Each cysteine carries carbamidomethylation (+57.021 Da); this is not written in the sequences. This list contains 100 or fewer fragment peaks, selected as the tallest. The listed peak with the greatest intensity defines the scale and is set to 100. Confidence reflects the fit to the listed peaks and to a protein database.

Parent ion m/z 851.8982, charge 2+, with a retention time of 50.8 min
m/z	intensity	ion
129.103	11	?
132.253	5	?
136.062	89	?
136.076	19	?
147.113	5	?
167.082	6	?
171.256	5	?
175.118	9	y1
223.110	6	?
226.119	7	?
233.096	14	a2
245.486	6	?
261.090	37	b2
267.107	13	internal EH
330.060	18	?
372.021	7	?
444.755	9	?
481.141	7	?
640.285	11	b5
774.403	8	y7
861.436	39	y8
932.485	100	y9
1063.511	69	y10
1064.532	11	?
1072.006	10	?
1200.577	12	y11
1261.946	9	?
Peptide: EMLEHMASTLAQGER (99%)
Mods: none; Monoisotopic mass: 1701.7814 Da; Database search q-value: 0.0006; Neutral mass: 1701.782 Da

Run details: Runs appear to be phosphoproteomic analyses (HAMMOC phosphopeptide enrichment) of Klebsiella pneumoniae and a magA-related sample. The digest was prepared with trypsin.